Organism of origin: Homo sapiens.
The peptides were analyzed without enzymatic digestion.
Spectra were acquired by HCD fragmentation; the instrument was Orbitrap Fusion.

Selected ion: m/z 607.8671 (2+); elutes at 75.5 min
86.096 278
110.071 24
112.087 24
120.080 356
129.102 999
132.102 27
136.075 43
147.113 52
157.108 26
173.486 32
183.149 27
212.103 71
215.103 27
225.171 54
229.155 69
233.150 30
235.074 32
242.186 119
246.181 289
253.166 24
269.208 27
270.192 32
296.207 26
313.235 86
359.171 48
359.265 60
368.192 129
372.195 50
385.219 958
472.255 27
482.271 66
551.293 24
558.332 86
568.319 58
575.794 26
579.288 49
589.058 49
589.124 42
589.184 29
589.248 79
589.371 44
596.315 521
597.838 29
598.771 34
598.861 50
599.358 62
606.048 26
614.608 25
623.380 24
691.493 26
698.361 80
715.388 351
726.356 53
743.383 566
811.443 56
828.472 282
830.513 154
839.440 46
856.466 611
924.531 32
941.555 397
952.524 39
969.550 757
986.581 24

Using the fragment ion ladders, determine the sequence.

With a charge of 2+, the precursor at m/z 607.8671 amounts to 1213.720 Da as a neutral molecule.

y-ion series, C-terminus onward, starting at 19.018 (water plus a proton):
y2 246.181: +227.163 = a mass that would fit K + V
y3 359.265: +113.084 = L/I
y(n) 830.513: +471.248 = a gap (residues unknown)
From the last y ion up to MH+: 384.21 = a gap (residues unknown)

The b ladder begins at 1.007 (a proton) and is read from the N-terminus:
b2 270.192: +269.185 = a mass that would fit L/I + R
b3 385.219: +115.027 = D
b4 482.271: +97.052 = P
b5 596.315: +114.044 = N
b6 743.383: +147.068 = F
b7 856.466: +113.083 = L/I
b8 969.550: +113.084 = L/I
From the last b ion up to MH+ less water: 227.17 = a mass that would fit K + V

Result: [gap 269.185]DPNFLL[gap 227.163], incomplete where a mass is shown. Each L may be isoleucine.

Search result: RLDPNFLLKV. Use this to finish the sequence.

RL weighs 269.185, for the gap of 269.185.
KV weighs 227.163, for the gap of 227.163.
Whole peptide: calculated 1213.718 Da, measured 1213.720.

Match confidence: 99%
Ion assignments: Imm-L/I 86.096, Imm-R-NH3 112.087, Imm-F 120.080, int(PN) 212.103, y2-NH3+ 229.155, int(LK) 242.186, y2+ 246.181, b2-NH3+ 253.166, b2+ 270.192, int(PNF) 359.171, y3+ 359.265, b3-NH3+ 368.192, b6++ 372.195, b3+ 385.219, int(PNFL) 472.255, b4+ 482.271, a5+ 568.319, b5-NH3+ 579.288, b5+ 596.315, precursor-H2O++ 598.861, precursor-NH3++ 599.358, a6+ 715.388, b6-NH3+ 726.356, b6+ 743.383, a7+ 828.472, y7+ 830.513, b7-NH3+ 839.440, b7+ 856.466, a8+ 941.555, b8-NH3+ 952.524, b8+ 969.550